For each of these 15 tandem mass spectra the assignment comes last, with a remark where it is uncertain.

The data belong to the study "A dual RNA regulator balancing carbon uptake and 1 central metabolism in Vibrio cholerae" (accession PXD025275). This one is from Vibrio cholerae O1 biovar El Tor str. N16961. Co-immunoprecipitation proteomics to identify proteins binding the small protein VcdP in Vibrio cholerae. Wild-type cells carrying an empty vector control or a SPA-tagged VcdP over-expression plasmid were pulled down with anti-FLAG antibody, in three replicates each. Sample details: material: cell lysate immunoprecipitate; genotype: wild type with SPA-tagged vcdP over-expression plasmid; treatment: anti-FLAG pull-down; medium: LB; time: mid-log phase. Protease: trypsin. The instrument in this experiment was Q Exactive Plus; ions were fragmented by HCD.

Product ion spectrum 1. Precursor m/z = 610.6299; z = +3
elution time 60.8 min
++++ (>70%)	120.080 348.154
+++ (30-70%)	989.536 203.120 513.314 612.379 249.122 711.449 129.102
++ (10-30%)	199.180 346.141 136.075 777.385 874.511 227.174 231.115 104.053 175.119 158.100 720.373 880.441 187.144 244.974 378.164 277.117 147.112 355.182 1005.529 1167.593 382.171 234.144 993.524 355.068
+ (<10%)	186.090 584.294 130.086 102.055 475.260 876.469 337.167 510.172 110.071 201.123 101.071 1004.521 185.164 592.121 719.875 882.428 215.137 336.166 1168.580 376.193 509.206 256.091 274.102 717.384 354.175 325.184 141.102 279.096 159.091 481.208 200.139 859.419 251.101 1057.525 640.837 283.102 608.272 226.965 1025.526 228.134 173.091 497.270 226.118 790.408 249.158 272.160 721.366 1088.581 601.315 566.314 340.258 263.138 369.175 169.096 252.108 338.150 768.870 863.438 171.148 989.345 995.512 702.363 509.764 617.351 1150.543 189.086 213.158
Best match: FEN(+0.98)GTIYQRPFGGQSK (confidence 0.99)
Elemental formula: C82H120N22O26
Precursor mass error: -3.6 ppm
Annotated peaks: imm Q (101.071); imm E (102.055); imm F (120.080); y1-H2O (129.102); y1-NH3 (130.086); imm Y (136.075); y1 (147.112); y3-NH3 2+ (173.091); y2 (234.144); a2 (249.122); internal N(+0.98)GT-H2O (256.091); internal GTI (272.160); internal N(+0.98)GT (274.102); b2 (277.117); y10 2+ (584.294); y11 2+ (640.837); y7-H2O (702.363); y13 2+ (719.875); y7 (720.373); y14-NH3 2+ (768.870); y14 2+ (777.385); y8 (876.469); y9 (1004.521); y10-NH3 (1150.543); y10 (1167.593)

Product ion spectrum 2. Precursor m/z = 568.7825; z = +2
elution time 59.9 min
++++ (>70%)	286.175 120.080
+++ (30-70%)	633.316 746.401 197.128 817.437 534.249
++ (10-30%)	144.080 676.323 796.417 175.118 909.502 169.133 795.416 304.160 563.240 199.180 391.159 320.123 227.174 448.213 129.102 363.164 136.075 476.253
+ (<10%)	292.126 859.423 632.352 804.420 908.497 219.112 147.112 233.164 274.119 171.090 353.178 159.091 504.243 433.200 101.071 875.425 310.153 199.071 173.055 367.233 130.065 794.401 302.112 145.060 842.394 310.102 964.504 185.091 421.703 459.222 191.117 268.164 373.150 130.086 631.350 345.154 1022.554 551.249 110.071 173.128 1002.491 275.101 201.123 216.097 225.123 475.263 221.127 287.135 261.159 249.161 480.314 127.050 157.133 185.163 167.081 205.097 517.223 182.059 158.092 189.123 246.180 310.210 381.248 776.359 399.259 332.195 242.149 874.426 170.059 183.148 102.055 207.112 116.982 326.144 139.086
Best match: N(+0.98)GFALVTEER (confidence 0.99)
Elemental formula: C49H77N13O18
Precursor mass error: -0.4 ppm
Annotated peaks: imm E (102.055); imm F (120.080); a2 (145.060); y1-NH3 (158.092); b2 (173.055); y1 (175.118); y2-NH3 (287.135); a3 (292.126); b3-H2O (302.112); y2 (304.160); b3 (320.123); internal FAL (332.195); a4 (363.164); b4-H2O (373.150); b4 (391.159); y3 (433.200); b5 (504.243); y4-NH3 (517.223); y4 (534.249); y5 (633.316); y6 (746.401); y7 (817.437); y8 (964.504)

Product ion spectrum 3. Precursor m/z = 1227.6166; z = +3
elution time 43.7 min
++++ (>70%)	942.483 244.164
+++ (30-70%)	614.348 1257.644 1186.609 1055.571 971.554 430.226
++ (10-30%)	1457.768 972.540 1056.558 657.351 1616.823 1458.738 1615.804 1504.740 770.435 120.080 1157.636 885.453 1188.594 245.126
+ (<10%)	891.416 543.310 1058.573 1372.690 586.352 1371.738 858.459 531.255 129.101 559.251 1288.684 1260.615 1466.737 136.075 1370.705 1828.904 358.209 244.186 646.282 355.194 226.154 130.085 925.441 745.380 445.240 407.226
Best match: LSDKGLPFISVMTDPTM(+15.99)GGVSASLAMLGDINIGEPK at M+3 (confidence 0.95)
Elemental formula: C160H265N39O53S3
Annotated peaks: imm F (120.080); y1-H2O (129.101); y1-NH3 (130.085); y2-H2O (226.154); y2 (244.164); internal PF (245.126); y3-H2O (355.194); internal LPF (358.209); y4 (430.226); internal PFIS (445.240); y5 (543.310); internal PTM(+15.99)GGV (559.251); a6 (586.352); b6 (614.348); y6 (657.351); y7 (770.435); b8 (858.459); y8 (885.453); b17 2+ (925.441); y9 (942.483); b9 (971.554); y10 (1055.571); b10 (1058.573); b11 (1157.636); y11 (1186.609); y12 (1257.644); b12 (1288.684); y13 (1370.705); b13-H2O (1371.738); b13-NH3 (1372.690); y14 (1457.768); b14 (1504.740); b32-H2O 2+ (1615.804); y19 (1828.904)

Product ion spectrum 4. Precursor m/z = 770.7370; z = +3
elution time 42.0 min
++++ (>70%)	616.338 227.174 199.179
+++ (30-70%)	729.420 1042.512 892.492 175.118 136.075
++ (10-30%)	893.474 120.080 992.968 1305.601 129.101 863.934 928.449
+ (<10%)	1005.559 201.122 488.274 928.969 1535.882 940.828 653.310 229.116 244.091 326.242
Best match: ILVEEASNIANELYLGAVVDR with a sodium ion in place of a proton (+21.982 Da); the site is not settled (confidence 0.90)
Annotated peaks: imm Y (136.075); y1 (175.118); a2 (199.179); internal VE-CO (201.122); b2 (227.174); internal VE (229.116); b3 (326.242); y4 (488.274); y6 (616.338); y7 (729.420); y16 2+ (863.934); y8 (892.492); y17 2+ (928.449); y18 2+ (992.968); y9 (1005.559); y19 2+ (1042.512); b12 (1305.601)

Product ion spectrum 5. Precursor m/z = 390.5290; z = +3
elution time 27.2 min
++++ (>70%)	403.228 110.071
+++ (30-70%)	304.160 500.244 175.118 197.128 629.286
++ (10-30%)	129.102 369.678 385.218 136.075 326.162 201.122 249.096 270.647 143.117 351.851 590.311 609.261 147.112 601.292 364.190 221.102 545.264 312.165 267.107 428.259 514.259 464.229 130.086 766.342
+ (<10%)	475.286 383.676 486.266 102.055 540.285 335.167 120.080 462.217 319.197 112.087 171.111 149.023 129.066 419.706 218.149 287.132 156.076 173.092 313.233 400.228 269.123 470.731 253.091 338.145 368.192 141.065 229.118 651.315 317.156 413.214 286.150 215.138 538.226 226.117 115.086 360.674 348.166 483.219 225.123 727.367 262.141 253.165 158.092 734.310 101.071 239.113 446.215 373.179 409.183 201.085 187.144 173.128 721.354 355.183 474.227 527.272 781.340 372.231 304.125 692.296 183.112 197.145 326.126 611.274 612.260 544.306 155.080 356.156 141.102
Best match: DLRDEHVER at M+1 (confidence 0.99)
Elemental formula: C47H77N17O18
Annotated peaks: imm E (102.055); imm H (110.071); imm R-NH3 (112.087); y1-NH3 (158.092); y1 (175.118); a2 (201.122); b2 (229.118); internal EH-CO (239.113); internal EH-H2O (249.096); internal EH (267.107); y4 2+ (270.647); y2-H2O (286.150); y2-NH3 (287.132); y2 (304.160); y5-H2O 2+ (326.162); y5 2+ (335.167); y8 3+ (351.851); b3-NH3 (368.192); b6 2+ (383.676); b3 (385.218); y3 (403.228); y7-NH3 2+ (462.217); y7 2+ (470.731); b4-NH3 (483.219); b4 (500.244); internal LRDE (514.259); y8 2+ (527.272); y4 (540.285); a5 (601.292); b5-H2O (611.274); b5-NH3 (612.260); b5 (629.286); y5-H2O (651.315); b6 (766.342)

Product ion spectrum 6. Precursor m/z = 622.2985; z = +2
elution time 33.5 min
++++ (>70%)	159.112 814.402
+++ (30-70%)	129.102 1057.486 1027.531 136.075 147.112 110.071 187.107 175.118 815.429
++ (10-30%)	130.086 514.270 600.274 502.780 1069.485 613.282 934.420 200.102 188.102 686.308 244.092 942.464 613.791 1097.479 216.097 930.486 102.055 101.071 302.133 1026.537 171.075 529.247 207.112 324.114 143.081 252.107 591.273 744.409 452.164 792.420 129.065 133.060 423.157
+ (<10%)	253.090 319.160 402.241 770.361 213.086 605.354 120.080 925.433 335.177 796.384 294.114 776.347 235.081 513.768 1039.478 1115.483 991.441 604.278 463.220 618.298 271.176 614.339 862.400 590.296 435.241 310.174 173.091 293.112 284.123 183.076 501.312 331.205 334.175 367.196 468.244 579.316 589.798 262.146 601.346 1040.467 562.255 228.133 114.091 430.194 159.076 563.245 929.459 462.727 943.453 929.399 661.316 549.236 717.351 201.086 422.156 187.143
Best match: no confident match

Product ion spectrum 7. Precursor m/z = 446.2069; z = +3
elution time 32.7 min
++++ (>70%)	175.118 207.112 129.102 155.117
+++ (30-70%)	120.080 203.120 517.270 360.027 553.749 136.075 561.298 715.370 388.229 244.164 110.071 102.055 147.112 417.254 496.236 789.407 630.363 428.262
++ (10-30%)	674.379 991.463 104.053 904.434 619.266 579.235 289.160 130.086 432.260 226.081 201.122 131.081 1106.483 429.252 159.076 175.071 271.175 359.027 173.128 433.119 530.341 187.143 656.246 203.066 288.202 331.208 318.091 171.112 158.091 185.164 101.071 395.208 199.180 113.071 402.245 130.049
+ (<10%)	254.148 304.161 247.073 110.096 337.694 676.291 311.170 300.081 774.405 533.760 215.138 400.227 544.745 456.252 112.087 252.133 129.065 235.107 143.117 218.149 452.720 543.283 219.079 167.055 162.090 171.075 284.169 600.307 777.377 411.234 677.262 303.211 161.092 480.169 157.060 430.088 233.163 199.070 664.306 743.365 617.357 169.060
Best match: VMDSN(+0.98)DIEKER (confidence 0.99)
Elemental formula: C53H89N15O23S
Precursor mass error: +0.9 ppm
Annotated peaks: imm E (102.055); imm M (104.053); imm R-NH3 (112.087); y1-NH3 (158.091); y1 (175.118); a2 (203.120); internal DSN(+0.98)-H2O (300.081); y2 (304.161); internal DSN(+0.98) (318.091); y5 2+ (337.694); y6 2+ (395.208); y3 (432.260); internal DSN(+0.98)D (433.119); y7 2+ (452.720); y8 2+ (496.236); y4-H2O (543.283); y9-H2O 2+ (544.745); y9 2+ (553.749); y4 (561.298); y10 2+ (619.266); y5 (674.379); y6 (789.407); y7 (904.434); y8 (991.463); y9 (1106.483)

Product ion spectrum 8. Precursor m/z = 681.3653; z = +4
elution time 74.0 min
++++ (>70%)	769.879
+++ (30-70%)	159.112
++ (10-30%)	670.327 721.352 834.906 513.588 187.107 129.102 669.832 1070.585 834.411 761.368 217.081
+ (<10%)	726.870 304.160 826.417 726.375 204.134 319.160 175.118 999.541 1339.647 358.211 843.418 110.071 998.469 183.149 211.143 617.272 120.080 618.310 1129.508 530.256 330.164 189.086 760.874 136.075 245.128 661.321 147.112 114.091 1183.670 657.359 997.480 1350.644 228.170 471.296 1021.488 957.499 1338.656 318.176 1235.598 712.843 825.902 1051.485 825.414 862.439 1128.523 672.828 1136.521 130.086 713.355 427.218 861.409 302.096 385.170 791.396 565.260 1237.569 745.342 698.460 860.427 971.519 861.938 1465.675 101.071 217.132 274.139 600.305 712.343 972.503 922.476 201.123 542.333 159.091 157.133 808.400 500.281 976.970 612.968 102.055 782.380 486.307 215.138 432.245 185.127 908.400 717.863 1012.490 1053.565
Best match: VKPFLIADDALPPSRENLQSPEER at M+1 (confidence 0.99)
Elemental formula: C120H193N33O39
Annotated peaks: imm Q (101.071); imm E (102.055); imm F (120.080); y1 (175.118); b2-NH3 (211.143); b2 (228.170); internal ADD (302.096); y2 (304.160); internal PFL (358.211); internal PFLI (471.296); internal KPFL (486.307); b9 2+ (500.281); y13 3+ (513.588); y4 (530.256); internal PFLIA (542.333); internal PFLIAD (657.359); y11 2+ (672.828); b6 (698.460); y12-H2O 2+ (712.343); y12-NH3 2+ (712.843); y12 2+ (721.352); y6 (745.342); y13-H2O 2+ (760.874); y13-NH3 2+ (761.368); y13 2+ (769.879); y14 2+ (826.417); y15 2+ (861.938); y15 2+ M+1 (862.439); y17 2+ (976.970); b9 (999.541); y18 2+ (1012.490); b10-NH3 (1053.565); b10 (1070.585); b11 (1183.670)

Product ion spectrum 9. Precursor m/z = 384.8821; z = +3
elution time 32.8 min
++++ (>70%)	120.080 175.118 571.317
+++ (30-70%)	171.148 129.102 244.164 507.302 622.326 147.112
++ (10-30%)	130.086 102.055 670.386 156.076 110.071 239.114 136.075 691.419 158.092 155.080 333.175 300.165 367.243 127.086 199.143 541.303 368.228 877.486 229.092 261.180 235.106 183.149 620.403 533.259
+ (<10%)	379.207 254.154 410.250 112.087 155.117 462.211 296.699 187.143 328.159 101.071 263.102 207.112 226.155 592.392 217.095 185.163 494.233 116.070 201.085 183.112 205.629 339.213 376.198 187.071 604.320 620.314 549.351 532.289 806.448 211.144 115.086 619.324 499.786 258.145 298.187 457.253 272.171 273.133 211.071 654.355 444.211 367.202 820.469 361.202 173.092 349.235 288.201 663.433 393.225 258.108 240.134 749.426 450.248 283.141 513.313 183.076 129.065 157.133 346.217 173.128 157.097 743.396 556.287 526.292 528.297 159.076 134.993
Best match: (+26.02)-AGVRPIAEGEK (confidence 0.75)
Annotated peaks: imm E (102.055); imm R-NH3 (112.087); a2 (127.086); y1-H2O (129.102); y1-NH3 (130.086); y1 (147.112); b2 (155.080); b4 2+ (205.629); a3 (226.155); b3 (254.154); internal AEG (258.108); y2-H2O (258.145); y3 (333.175); b7 2+ (346.217); internal RPI (367.243); prec-NH3 3+ (379.207); b4-NH3 (393.225); b4 (410.250); y4-H2O (444.211); y8 2+ (450.248); y4 (462.211); y9 2+ (499.786); b5 (507.302); y10 2+ (528.297); y5 (533.259); a7 (663.433); b7 (691.419); y7 (743.396); b8 (820.469); b9 (877.486)

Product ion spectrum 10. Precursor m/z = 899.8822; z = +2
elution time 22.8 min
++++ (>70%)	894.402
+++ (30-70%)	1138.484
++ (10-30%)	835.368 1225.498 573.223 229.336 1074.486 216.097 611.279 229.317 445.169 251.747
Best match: NTDNQSPM(+15.99)PQQEQQH at M+1 (confidence 0.80) / NTDNQSP(+15.99)MPQQEQQH at M+1 (confidence 0.10)
Annotated peaks (best match): b2 (216.097); b4 (445.169); b5 (573.223); internal PQQEQ (611.279); y7 (894.402); y9-CH4SO (1074.486); y9 (1138.484)

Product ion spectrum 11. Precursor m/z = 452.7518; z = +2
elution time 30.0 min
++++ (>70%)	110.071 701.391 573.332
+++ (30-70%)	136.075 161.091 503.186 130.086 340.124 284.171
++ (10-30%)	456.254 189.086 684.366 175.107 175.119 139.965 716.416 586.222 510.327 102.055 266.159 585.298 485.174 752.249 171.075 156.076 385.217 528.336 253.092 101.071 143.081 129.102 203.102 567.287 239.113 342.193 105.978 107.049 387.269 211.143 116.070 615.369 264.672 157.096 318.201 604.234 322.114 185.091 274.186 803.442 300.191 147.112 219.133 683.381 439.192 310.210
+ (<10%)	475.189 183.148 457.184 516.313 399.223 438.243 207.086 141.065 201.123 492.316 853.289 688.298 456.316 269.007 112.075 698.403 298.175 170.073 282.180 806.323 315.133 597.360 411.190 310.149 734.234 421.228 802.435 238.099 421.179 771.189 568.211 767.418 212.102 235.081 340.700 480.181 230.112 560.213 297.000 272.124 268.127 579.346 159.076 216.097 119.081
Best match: TTQGELVR at M+1 (confidence 0.99)
Elemental formula: C37H66N12O14
Annotated peaks: imm Q (101.071); imm E (102.055); a2 (175.107); y1 (175.119); b2-H2O (185.091); b2 (203.102); y2 (274.186); y6-H2O 2+ (342.193); y3 (387.269); internal GELV (399.223); y4 (516.313); y5 (573.332); y6-H2O (683.381); y6-NH3 (684.366); y6 (701.391); y7 (802.435); y7 M+1 (803.442)

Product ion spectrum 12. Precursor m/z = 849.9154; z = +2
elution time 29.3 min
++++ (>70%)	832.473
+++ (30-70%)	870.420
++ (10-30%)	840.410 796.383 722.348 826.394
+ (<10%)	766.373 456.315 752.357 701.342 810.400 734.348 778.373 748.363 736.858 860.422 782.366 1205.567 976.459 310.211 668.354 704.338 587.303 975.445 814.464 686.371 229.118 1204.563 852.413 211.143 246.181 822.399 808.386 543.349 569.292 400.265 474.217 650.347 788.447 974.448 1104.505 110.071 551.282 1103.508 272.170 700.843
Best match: VEAPVTQN(+0.98)SEQDKPR (confidence 0.20) / VEAPVTQNSEQ(+0.98)DKPR (confidence 0.15)
Annotated peaks (best match): b2 (229.118); y2 (272.170); y3 (400.265); b8-H2O (822.399); b8 (840.410); y8 (974.448)

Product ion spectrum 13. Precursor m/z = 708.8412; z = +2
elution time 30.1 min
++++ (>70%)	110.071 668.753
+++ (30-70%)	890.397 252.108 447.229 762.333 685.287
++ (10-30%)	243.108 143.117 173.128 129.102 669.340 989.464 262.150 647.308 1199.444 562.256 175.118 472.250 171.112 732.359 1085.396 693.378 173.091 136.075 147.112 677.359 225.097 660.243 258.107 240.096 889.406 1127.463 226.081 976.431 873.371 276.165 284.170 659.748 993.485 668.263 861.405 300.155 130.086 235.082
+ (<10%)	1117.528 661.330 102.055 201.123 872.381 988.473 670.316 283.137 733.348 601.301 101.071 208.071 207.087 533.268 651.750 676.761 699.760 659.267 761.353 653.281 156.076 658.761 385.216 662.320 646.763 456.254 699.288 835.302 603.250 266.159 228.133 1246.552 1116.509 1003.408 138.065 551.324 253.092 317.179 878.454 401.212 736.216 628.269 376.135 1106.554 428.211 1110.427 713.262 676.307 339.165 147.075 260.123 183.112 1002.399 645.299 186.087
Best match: GIEQVQN(+0.98)NQETR (confidence 0.95)
Elemental formula: C56H93N19O24
Precursor mass error: +2.7 ppm
Annotated peaks: imm Q (101.071); imm E (102.055); a2 (143.117); b2 (171.112); y1 (175.118); y2 (276.165); b3 (300.155); b4 (428.211); y4 (533.268); y5 (647.308); y6 (762.333); y7-H2O (872.381); y7-NH3 (873.371); y7 (890.397); y8 (989.464); y9 (1117.528); y10 (1246.552)

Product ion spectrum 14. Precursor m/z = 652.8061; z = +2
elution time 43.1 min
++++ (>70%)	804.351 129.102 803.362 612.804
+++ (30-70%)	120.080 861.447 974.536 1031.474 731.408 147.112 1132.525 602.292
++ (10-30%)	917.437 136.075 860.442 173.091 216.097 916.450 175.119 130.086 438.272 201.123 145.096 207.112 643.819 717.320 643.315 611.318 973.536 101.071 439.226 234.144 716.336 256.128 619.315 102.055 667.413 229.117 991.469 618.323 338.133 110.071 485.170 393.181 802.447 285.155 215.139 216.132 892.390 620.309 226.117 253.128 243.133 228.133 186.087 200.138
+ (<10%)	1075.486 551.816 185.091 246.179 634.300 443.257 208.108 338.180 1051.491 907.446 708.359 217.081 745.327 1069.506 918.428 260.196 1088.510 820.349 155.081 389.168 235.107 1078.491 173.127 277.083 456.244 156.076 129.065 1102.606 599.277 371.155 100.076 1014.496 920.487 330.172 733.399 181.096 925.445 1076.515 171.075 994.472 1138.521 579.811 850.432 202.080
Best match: ATTN(+0.98)ISNYTYR (confidence 0.90) / ATTNISN(+0.98)YTYR (confidence 0.10)
Elemental formula: C56H85N15O21
Precursor mass error: -5.2 ppm
Annotated peaks (best match): imm Y (136.075); a2 (145.096); b2-H2O (155.081); b2 (173.091); y1 (175.119); b3-H2O (256.128); y2 (338.180); b4-H2O (371.155); b4 (389.168); y6-H2O 2+ (393.181); y3 (439.226); y4 (602.292); y5 (716.336); y6 (803.362); y7 (916.450); y8 (1031.474); y9 (1132.525)

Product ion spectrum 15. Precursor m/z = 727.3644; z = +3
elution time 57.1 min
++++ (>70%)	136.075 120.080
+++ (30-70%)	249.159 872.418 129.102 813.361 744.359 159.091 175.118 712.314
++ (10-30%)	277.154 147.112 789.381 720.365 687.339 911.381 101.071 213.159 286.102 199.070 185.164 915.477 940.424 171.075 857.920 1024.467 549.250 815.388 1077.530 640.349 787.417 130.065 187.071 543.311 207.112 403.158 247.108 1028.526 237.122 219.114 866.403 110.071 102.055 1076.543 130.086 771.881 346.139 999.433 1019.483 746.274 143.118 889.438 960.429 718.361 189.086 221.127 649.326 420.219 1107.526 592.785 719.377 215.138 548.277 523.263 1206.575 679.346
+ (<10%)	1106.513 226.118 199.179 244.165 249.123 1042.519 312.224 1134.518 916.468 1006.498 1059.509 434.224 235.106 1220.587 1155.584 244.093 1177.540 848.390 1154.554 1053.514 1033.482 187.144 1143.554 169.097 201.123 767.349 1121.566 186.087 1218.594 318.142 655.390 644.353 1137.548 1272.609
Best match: RLNQAGFQSGTFGAGPSQAER at M+1 (confidence 0.99)
Elemental formula: C92H143N31O31
Annotated peaks: imm Q (101.071); imm E (102.055); imm F (120.080); y1 (175.118); internal GAG (186.087); internal AGP (226.118); b6 (640.349); y6 (687.339); b14 2+ (718.361); y7 (744.359); b7 (787.417); y8 (815.388); y9 (872.418); b8 (915.477); y10 (1019.483); b11-NH3 (1143.554); y12 (1177.540)